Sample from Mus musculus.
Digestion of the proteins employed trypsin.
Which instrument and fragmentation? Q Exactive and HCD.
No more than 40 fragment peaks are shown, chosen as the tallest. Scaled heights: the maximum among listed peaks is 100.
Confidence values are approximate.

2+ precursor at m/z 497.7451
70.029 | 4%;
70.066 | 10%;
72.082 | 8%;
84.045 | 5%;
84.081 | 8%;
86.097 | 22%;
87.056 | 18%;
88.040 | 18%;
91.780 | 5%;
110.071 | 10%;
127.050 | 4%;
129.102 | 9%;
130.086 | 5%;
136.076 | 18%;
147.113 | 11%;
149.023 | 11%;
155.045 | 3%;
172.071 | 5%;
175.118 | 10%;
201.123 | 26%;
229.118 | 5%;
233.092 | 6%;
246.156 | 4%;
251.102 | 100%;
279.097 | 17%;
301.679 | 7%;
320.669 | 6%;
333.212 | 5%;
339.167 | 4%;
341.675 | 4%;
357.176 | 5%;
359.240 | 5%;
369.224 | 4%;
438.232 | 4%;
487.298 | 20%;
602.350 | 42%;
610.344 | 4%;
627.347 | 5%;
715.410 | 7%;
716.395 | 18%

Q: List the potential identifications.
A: DYNPTASVK
Confidence: secure

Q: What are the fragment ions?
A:
y1: 147.11
y3: 333.21
y6: 602.35
y6 2+: 301.68
y7: 716.40
b2: 279.10
y1-H2O: 129.10
y1-NH3: 130.09
a1: 88.04
a2: 251.10
int PTAS: 357.18
imm. P: 70.07
imm. V: 72.08
imm. K-NH3: 84.08
imm. N: 87.06
imm. Y: 136.08

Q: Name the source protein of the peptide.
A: Hexokinase-1 (Hk1, P17710), residues 110 to 118.

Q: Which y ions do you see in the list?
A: y1, y3, y6 and y7.